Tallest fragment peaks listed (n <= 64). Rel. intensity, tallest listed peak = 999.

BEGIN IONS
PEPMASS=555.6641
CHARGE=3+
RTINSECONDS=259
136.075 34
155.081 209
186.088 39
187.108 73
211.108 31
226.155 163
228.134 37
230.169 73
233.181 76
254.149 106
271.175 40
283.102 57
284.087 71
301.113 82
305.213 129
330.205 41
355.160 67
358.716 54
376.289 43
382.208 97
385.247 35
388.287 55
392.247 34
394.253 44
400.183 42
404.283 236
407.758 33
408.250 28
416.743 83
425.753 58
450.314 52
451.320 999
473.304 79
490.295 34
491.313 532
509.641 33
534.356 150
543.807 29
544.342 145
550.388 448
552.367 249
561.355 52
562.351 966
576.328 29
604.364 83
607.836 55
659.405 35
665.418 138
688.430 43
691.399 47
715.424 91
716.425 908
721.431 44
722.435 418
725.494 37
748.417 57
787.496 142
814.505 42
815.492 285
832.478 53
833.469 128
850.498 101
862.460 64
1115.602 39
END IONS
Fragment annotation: 451.320 y(1) +K[+304.2071], 550.388 y(2) +V, 665.418 y(3) +D, 722.435 y(4) +G, 850.498 y(5) +Q, 425.753 y(5)²⁺, 404.283 b(1) +[+304.2071]-V, 491.313 b(2) +S, 562.351 b(3) +A, 659.405 b(4) +P, 716.425 b(5) +G, 815.492 b(6) +V, 1115.602 b(9) +QGD, 832.478 y(5)-H2O, 833.469 y(5)-NH3, 416.743 y(5)-H2O²⁺, 543.807 y(8)-NH3²⁺, 473.304 b(2)-H2O, 544.342 b(3)-H2O, 376.289 a(1), 534.356 a(3), 688.430 a(5), 787.496 a(6), 155.081 int PG, 186.088 int QG, 228.134 int VQ, 254.149 int PGV, 301.113 int QGD, 382.208 int PGVQ, 400.183 int VQGD, 305.213 whole tag
Candidate: [+304.2071]-VSAPGVQGDVK[+304.2071] (confidence 99%)
Mods: a TMTpro tag on the N-terminus and a TMTpro tag on K11
Chemical formula: C61[13C]14H127N15[15N]4O22
Share of listed intensity explained: 77%
Bond coverage: 10 of 10
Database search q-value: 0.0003
Protein: Neuroblast differentiation-associated protein AHNAK (AHNAK, Q09666)
Location: 520-530
Neutral mass: 1663.970 Da
Stretches of unproven order: none

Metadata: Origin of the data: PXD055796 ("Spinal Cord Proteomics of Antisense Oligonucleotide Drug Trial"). Source organism: Homo sapiens. Proteins were subjected to digestion with trypsin. Fragmentation: HCD; instrument: Orbitrap Astral.